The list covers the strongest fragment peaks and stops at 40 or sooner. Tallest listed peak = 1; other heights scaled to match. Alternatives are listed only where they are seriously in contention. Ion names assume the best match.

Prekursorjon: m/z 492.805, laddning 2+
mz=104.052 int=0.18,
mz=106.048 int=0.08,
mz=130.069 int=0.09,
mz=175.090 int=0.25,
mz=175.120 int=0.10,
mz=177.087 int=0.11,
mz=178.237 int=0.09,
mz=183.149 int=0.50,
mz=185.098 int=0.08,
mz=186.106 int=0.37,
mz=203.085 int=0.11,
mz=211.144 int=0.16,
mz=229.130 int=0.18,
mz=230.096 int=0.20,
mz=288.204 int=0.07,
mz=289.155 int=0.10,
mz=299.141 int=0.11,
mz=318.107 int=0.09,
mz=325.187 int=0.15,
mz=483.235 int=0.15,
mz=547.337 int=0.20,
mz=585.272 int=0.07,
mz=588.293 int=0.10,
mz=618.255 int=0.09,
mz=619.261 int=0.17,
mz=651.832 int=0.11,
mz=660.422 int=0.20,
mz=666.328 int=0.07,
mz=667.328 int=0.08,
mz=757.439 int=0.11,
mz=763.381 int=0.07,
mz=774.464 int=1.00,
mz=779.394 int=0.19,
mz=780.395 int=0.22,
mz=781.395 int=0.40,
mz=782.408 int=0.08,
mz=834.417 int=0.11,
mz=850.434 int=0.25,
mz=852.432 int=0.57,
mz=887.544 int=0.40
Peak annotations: 183.149: a2; 211.144: b2; 325.187: b3; 547.337: y4; 660.422: y5; 757.439: y6-NH3; 774.464: y6; 887.544: y7
Proposed sequence: PLNLFRPK
Confidence: very likely, 95%
Theoretical neutral mass: 983.5916 Da; Backbone bonds with an ion: 4 of 7; Measured neutral mass: 983.595 Da; Peptide ends: one end was not made by the enzyme

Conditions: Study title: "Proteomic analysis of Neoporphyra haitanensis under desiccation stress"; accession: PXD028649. Species sampled: Pyropia haitanensis. The sample: material: thalli; treatment: desiccation to 5% relative water content. Protein cleavage by trypsin. The spectra come from Orbitrap Fusion Lumos, and fragmentation was by HCD.